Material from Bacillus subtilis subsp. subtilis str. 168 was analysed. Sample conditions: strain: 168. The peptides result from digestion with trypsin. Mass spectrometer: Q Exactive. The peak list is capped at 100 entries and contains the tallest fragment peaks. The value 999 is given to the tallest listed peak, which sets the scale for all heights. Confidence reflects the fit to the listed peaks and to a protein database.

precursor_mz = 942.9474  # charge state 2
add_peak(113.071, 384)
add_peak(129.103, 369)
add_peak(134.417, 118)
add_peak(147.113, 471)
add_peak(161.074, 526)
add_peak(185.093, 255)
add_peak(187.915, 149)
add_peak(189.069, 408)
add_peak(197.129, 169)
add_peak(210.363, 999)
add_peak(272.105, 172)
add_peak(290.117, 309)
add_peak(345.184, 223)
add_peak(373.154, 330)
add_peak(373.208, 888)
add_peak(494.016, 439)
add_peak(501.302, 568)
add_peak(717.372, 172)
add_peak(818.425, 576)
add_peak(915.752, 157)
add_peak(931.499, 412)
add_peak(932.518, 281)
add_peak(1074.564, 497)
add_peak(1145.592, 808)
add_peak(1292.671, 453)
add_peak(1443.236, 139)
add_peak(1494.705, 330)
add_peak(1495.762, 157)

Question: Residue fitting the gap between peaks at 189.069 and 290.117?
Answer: The step is 101.048; threonine (T) has residue mass 101.048 and matches it.

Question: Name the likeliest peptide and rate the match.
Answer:
1. GMTTSDFAE[Methyl]ITTDKPEK | 0.90

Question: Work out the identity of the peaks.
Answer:
147.113	y1
373.208	y3
501.302	y4
717.372	y6
818.425	y7
931.499	y8
1074.564	y9
1145.592	y10
1292.671	y11
189.069	b2
290.117	b3
129.103	y1-H2O
272.105	b3-H2O
373.154	b4-H2O
161.074	a2